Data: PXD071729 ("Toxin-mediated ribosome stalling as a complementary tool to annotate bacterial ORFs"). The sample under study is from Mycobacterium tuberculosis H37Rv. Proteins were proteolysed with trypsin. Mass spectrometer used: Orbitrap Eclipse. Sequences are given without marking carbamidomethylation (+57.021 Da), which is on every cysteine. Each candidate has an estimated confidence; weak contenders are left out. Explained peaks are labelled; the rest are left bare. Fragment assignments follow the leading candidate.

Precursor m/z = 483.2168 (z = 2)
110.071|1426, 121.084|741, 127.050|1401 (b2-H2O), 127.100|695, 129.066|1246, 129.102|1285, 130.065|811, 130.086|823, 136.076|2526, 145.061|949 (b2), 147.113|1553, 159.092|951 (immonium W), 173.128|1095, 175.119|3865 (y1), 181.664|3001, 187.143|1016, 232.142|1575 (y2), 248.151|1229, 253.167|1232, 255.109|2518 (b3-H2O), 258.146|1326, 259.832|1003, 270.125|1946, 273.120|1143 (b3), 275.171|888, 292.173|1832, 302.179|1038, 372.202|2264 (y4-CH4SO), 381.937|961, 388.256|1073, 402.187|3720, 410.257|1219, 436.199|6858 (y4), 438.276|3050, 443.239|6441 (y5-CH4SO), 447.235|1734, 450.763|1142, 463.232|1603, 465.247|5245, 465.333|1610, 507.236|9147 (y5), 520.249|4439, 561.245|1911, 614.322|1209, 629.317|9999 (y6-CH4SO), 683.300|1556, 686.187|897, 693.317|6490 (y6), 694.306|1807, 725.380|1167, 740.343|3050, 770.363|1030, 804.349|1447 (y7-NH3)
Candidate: GSQWAGM(+15.99)GR (prob. 99%)
Elemental formula: C39H60N14O13S
Calculated monoisotopic mass: 964.4185 Da
Matched intensity: 46%
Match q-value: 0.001
Observed mass: 964.419 Da
Residues the ladder does not order: G1-S2, G6-M7